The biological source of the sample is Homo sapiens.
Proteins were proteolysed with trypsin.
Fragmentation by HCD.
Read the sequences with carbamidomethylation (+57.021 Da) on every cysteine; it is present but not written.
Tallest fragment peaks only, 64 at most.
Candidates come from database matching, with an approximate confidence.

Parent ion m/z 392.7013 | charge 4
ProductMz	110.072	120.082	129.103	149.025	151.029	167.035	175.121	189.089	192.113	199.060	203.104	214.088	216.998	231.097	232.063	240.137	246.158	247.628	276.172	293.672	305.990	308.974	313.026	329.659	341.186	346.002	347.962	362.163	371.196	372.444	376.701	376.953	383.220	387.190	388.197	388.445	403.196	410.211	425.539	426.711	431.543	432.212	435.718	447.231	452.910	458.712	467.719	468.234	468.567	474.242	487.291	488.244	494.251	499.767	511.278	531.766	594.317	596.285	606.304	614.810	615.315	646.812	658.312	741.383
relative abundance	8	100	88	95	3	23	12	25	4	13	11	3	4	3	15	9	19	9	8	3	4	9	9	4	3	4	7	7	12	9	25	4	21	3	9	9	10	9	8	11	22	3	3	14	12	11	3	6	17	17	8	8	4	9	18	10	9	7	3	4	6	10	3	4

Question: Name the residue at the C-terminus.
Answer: Arginine (R)

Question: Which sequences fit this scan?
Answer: FKTEKEFM(ox)QHAR - confident, 99%

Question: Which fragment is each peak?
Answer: Imm-H 110.072, Imm-F 120.082, y(1) 175.121, y(3)(2+) 192.113, int. TE-CO 203.104, int. TE 231.097, y(2) 246.158, y(4)-NH3(2+) 247.628, b(2) 276.172, y(5)(2+) 329.659, y(6)-CH4SO(2+) 371.196, precursor-CH4SO(4+) 376.701, precursor-CH4SO(4+) iso1 376.953, y(3) 383.220, int. EKE 387.190, precursor-H2O(4+) 388.197, precursor-NH3(4+) 388.445, y(6)(2+) 403.196, y(10)(3+) 431.543, y(7)-CH4SO(2+) 435.718, b(7)-NH3(2+) 447.231, y(7)-H2O(2+) 458.712, y(7)(2+) 467.719, y(11)(3+) 474.242, int. KTEK 487.291, y(4)-NH3 494.251, y(8)-CH4SO(2+) 499.767, y(4) 511.278, y(8)(2+) 531.766, y(5)-CH4SO 594.317, y(9)(2+) 596.285, y(10)-CH4SO(2+) 614.810, y(10)(2+) 646.812, y(5) 658.312, y(6)-CH4SO 741.383

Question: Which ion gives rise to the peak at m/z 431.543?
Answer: Peak m/z 431.543 -> y(10)(3+): the last 10 residues (TEKEFMQHAR), charge 3+.

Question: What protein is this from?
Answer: Large ribosomal subunit protein mL45 (MRPL45, Q9BRJ2), residues 50 to 61.

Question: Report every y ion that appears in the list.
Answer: y1, y2, y3, y4, y5, y6, y7, y8, y9, y10 and y11.

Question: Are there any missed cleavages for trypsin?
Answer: 2, located after K2 and K5.